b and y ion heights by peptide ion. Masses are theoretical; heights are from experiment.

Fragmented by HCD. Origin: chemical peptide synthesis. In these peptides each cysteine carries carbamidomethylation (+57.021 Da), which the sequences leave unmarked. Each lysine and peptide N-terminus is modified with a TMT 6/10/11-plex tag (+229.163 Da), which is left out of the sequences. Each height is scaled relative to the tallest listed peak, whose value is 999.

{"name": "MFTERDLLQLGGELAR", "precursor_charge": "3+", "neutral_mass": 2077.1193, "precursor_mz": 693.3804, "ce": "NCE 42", "ions": [[175.119, 999, "y1"], [602.326, 460, "y6"], [715.410, 380, "y7"], [505.252, 340, "b6^2"], [361.211, 330, "b1"], [682.366, 300, "b9^2"], [843.468, 300, "y8"], [359.240, 280, "y3"], [508.279, 280, "b2"], [609.327, 250, "b3"], [738.369, 230, "b4"], [956.552, 230, "y9"], [1069.636, 220, "y10"], [618.336, 160, "b8^2"], [1184.663, 160, "y11"], [561.794, 150, "b7^2"], [767.418, 150, "b11^2"], [795.929, 140, "b12^2"], [860.451, 140, "b13^2"], [246.156, 120, "y2"], [545.304, 80, "y5"], [738.908, 70, "b10^2"], [447.739, 60, "b5^2"], [952.511, 60, "b15^2"], [670.886, 50, "y12^2"], [1009.497, 50, "b6"], [859.465, 40, "y15^2"], [1235.666, 40, "b8"], [1363.724, 40, "b9"], [488.283, 30, "y4"], [894.471, 30, "b5"], [1122.582, 20, "b7"], [1719.894, 20, "b13"]]}

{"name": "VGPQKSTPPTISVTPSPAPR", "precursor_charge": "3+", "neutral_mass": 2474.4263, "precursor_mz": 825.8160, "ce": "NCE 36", "ions": [[826.493, 999, "b12^2"], [578.858, 759, "b7^2"], [1319.732, 669, "y13"], [660.370, 410, "y13^2"], [1222.679, 320, "y12"], [911.495, 290, "y9"], [1074.105, 270, "y19^2"], [528.334, 250, "b6^2"], [624.346, 250, "y6"], [329.239, 210, "b1"], [1156.709, 210, "b7"], [725.394, 180, "y7"], [726.435, 170, "b10^2"], [926.551, 120, "b14^2"], [1024.579, 120, "y10"], [484.818, 110, "b5^2"], [386.260, 100, "b2"], [1125.626, 100, "y11"], [782.977, 90, "b11^2"], [824.462, 90, "y8"], [1045.594, 90, "y18^2"], [1055.661, 80, "b6"], [1507.812, 80, "y15"], [1420.779, 70, "y14"], [440.262, 60, "y4"], [876.027, 60, "b13^2"], [272.172, 50, "y2"], [1151.165, 50, "b19^2"], [175.119, 40, "y1"], [611.371, 40, "b4"], [933.038, 40, "y16^2"], [968.629, 40, "b5"], [611.843, 30, "y12^2"], [527.294, 20, "y5"], [627.385, 20, "b8^2"], [997.068, 20, "y17^2"], [1018.593, 20, "b16^2"], [1102.638, 20, "b18^2"], [312.677, 10, "y6^2"], [675.911, 10, "b9^2"]]}

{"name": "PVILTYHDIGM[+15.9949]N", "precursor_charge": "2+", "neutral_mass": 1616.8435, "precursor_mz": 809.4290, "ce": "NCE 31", "ions": [[584.832, 999, "b8^2"], [669.885, 230, "b10^2"], [641.374, 180, "b9^2"], [527.318, 100, "b7^2"], [753.507, 100, "b5"], [743.402, 90, "b11^2"], [539.375, 70, "b3"], [652.460, 70, "b4"], [916.570, 70, "b6"], [426.291, 60, "b2"], [337.118, 50, "y3"], [280.096, 40, "y2"], [450.202, 30, "y4"], [702.288, 30, "y6"], [1053.629, 30, "b7"], [1168.656, 30, "b8"], [433.179, 20, "y7^2"], [565.229, 20, "y5"]]}

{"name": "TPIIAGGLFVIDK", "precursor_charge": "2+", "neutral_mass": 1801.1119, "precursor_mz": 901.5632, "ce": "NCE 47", "ions": [[331.218, 999, "b1"], [376.276, 959, "y1"], [541.355, 529, "b3"], [491.303, 280, "y2"], [604.387, 230, "y3"], [654.439, 220, "b4"], [839.519, 190, "b7"], [725.476, 100, "b5"], [703.455, 90, "y4"], [428.271, 70, "b2"], [782.497, 70, "b6"], [850.524, 70, "y5"], [952.603, 70, "b8"], [1077.651, 30, "y8"], [1099.671, 30, "b9"], [1148.688, 30, "y9"], [963.608, 20, "y6"], [1020.629, 20, "y7"], [482.307, 10, "y6^2"]]}

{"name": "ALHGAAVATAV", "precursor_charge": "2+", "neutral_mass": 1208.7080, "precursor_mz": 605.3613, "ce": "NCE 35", "ions": [[375.727, 999, "b6^2"], [340.208, 420, "b5^2"], [425.261, 250, "b7^2"], [460.779, 100, "b8^2"], [750.446, 50, "b6"], [189.123, 30, "y2"], [414.291, 30, "b2"], [551.350, 30, "b3"], [679.409, 30, "b5"], [849.514, 30, "b7"], [511.303, 10, "b9^2"], [608.372, 10, "b4"], [920.552, 10, "b8"]]}

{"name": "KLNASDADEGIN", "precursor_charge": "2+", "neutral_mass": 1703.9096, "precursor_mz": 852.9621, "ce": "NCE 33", "ions": [[730.393, 999, "b10^2"], [637.361, 909, "b8^2"], [544.329, 589, "b6^2"], [701.883, 410, "b9^2"], [786.935, 170, "b11^2"], [133.061, 130, "y1"], [579.848, 120, "b7^2"], [587.428, 70, "b1"], [1087.651, 50, "b6"], [1273.715, 50, "b8"], [246.145, 40, "y2"], [1459.779, 40, "b10"], [700.512, 30, "b2"], [814.555, 30, "b3"], [885.592, 20, "b4"], [1158.688, 20, "b7"], [1402.758, 20, "b9"], [972.624, 10, "b5"]]}

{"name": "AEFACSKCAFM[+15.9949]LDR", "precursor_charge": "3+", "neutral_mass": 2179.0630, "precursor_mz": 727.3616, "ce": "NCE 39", "ions": [[175.119, 999, "y1"], [430.250, 290, "b2"], [301.207, 210, "b1"], [742.376, 200, "b9^2"], [648.355, 190, "b4"], [577.318, 170, "b3"], [706.857, 160, "b8^2"], [626.842, 150, "b7^2"], [815.910, 150, "b10^2"], [403.230, 70, "y3"], [290.146, 60, "y2"], [808.386, 60, "b5"], [895.418, 20, "b6"], [1003.483, 20, "b13^2"], [889.427, 10, "b11^2"]]}

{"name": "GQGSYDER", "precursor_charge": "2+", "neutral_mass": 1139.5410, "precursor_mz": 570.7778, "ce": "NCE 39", "ions": [[304.162, 999, "y2"], [837.394, 699, "b6"], [175.119, 280, "y1"], [559.304, 110, "b4"], [966.437, 80, "b7"], [722.367, 60, "b5"], [287.192, 50, "b1"], [415.250, 50, "b2"], [472.272, 50, "b3"], [726.305, 40, "y6"], [419.188, 20, "y3"]]}

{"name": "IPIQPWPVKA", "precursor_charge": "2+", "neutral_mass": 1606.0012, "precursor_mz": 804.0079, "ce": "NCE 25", "ions": [[343.254, 999, "b1"], [1264.761, 689, "y9"], [632.884, 380, "y9^2"], [926.566, 370, "y6"], [681.450, 240, "b4"], [759.484, 200, "b9^2"], [643.434, 160, "y4"], [553.391, 90, "b3"], [447.313, 50, "y2"], [964.582, 50, "b6"], [1054.625, 40, "y7"], [527.816, 30, "y7^2"], [463.787, 20, "y6^2"], [829.513, 20, "y5"]]}

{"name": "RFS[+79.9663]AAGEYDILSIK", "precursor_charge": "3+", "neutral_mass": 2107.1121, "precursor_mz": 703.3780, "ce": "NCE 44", "ions": [[376.276, 999, "y1"], [576.392, 659, "y3"], [489.360, 300, "y2"], [689.476, 230, "y4"], [653.787, 130, "b9^2"], [193.639, 120, "b1^2"], [386.271, 110, "b1"], [350.673, 60, "b3^2"], [421.710, 60, "b5^2"], [514.742, 60, "b7^2"], [450.221, 50, "b6^2"], [267.173, 40, "b2^2"], [1191.540, 40, "b8"], [1306.567, 10, "b9"]]}